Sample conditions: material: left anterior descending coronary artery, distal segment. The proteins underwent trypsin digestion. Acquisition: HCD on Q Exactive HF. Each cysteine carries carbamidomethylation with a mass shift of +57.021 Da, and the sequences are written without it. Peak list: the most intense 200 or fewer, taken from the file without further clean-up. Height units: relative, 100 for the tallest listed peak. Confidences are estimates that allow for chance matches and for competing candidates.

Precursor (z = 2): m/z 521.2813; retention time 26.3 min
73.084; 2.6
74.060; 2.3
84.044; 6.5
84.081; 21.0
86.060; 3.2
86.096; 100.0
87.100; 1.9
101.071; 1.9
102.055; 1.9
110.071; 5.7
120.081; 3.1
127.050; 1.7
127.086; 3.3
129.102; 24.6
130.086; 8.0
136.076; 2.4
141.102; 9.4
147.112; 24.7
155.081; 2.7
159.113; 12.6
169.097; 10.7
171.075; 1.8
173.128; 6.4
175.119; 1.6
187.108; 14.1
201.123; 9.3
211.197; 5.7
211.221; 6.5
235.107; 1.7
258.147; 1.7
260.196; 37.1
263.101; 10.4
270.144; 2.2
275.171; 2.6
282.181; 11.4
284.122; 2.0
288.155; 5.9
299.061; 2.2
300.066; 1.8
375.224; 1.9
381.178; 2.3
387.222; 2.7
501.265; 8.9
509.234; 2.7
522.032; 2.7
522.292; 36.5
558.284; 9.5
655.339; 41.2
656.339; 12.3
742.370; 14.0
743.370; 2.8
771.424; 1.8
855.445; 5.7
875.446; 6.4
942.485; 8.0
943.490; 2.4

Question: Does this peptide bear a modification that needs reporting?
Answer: No modification to report.

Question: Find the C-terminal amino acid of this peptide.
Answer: Lysine, i.e. K.

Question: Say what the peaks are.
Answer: 147.112: y1 | 275.171: y2 | 501.265: y4 | 558.284: y5 | 655.339: y6 | 742.370: y7 | 855.445: y8 | 942.485: y9 | 187.108: b2 | 387.222: b4 | 129.102: y1-H2O | 130.086: y1-NH3 | 258.147: y2-NH3 | 169.097: b2-H2O | 282.181: b3-H2O | 159.113: a2 | 127.086: PG-CO internal | 155.081: PG internal | 173.128: SL-CO internal | 201.123: SL internal | 270.144: SLS-H2O internal | 284.122: GPE internal | 288.155: SLS internal | 381.178: PGPE internal | 509.234: PGPEQ internal | 84.044: immonium E-H2O | 84.081: immonium K-NH3 | 86.096: immonium L/I | 101.071: immonium Q | 102.055: immonium E | 87.100: immonium L/I isotope | 656.339: y6 isotope | 743.370: y7 isotope | 943.490: y9 isotope

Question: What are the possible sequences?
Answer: VSLSPGPEQK
Probability correct: 99%

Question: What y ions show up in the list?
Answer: y1, y2, y4, y5, y6, y7, y8 and y9.

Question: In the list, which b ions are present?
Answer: b2 and b4.